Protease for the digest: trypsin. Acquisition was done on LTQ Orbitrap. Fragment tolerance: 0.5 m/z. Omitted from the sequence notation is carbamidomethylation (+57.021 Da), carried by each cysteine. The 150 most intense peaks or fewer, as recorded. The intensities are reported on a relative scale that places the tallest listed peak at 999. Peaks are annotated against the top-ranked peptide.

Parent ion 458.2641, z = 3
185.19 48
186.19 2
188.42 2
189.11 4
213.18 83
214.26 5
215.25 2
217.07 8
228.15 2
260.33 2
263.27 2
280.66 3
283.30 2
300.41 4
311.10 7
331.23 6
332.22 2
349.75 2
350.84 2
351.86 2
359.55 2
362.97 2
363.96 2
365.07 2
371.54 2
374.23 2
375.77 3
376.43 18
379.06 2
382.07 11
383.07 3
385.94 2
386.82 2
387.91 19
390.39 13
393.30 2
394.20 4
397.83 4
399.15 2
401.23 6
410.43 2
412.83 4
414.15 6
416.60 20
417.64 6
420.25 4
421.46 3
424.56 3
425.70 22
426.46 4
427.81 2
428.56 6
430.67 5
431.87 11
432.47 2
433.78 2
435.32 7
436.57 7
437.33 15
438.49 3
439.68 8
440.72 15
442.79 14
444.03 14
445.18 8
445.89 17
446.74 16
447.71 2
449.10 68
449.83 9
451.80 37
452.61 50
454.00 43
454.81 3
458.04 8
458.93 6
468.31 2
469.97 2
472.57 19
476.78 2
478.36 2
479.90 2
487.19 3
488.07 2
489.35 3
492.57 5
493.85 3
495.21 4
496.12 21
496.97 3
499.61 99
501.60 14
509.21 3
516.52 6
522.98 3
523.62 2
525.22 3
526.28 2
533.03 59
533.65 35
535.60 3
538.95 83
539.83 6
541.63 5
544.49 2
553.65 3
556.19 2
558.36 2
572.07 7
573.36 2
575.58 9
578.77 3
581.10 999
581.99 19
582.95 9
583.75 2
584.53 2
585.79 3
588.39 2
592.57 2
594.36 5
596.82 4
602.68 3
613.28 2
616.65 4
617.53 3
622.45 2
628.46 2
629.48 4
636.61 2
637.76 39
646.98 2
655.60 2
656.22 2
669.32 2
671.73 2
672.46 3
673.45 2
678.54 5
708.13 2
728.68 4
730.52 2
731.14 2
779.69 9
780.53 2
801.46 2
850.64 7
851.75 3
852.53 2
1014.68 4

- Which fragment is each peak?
  499.61 y8^2+
581.10 y9^2+
637.76 y10^2+
213.18 b2
185.19 a2
452.61 parent-H2O^3+

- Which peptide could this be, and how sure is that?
  VLYFAPVHLWK
Confidence in the match: 99%

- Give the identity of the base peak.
  m/z 581.10 corresponds to y9^2+, i.e. the last 9 residues (YFAPVHLWK), charge 2+.